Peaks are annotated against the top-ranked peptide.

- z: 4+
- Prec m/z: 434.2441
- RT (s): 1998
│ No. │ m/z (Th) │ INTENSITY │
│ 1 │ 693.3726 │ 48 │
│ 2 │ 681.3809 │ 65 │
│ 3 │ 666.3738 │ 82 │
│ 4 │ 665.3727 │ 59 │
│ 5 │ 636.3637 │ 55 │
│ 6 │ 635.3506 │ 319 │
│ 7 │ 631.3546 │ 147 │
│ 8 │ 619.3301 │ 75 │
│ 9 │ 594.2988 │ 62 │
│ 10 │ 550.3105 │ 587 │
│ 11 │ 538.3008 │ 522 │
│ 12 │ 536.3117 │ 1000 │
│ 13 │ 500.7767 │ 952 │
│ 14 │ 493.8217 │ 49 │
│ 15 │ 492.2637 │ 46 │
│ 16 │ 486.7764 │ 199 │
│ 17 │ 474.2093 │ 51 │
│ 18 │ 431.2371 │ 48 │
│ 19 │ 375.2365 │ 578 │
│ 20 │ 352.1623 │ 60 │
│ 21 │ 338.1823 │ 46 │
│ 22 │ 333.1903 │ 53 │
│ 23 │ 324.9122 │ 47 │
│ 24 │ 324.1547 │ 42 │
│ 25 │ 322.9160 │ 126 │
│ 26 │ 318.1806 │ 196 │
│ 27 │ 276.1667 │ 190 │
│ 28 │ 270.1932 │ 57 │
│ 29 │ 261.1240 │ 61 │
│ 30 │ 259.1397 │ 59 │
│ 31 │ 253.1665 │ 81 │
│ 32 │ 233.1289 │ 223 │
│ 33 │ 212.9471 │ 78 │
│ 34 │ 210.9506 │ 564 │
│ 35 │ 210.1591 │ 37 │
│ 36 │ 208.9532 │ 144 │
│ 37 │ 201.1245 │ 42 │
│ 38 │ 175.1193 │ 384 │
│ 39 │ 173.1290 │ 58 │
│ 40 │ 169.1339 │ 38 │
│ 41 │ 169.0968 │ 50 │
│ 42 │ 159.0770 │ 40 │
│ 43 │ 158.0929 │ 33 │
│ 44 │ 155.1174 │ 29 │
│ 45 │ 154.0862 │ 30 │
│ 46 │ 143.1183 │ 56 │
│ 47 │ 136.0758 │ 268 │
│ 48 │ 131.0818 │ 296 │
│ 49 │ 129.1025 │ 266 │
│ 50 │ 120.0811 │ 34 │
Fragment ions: 175.1193 (y(1)), 276.1667 (y(2)), 375.2365 (y(3)), 538.3008 (y(4)), 635.3506 (y(5)), 318.1806 (y(5)++), 270.1932 (b(2)), 619.3301 (b(5)), 500.7767 (b(9)++), 550.3105 (b(10)++), 158.0929 (y(1)-NH3), 253.1665 (b(2)-NH3), 492.2637 (b(9)-NH3++), 169.0968 (int PA), 173.1290 (int VT-CO), 201.1245 (int VT), 233.1289 (int PY-CO), 261.1240 (int PY), 594.2988 (int PDRPAG), 136.0758 (immonium Y), 636.3637 (y(5) isotope)
Peptide call: LRHPDRPAGVPYVTR
Conf.: 99%
Other contenders: n/a
Elemental formula: C77H124N26O20
Theoretical neutral mass: 1732.9485 Da
Precursor mass error: -0.7 ppm
Matched intensity: 56%
Bonds covered: 8 of 14
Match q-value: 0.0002

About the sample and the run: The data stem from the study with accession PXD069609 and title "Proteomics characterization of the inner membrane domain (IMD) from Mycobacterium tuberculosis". The biological source of the sample is Mycobacterium tuberculosis TBR27. Conditions of this sample: material: inner membrane domain fraction; medium: Middlebrook 7H9 with OADC. The protein sample was treated with trypsin for digestion. Recorded on Q Exactive.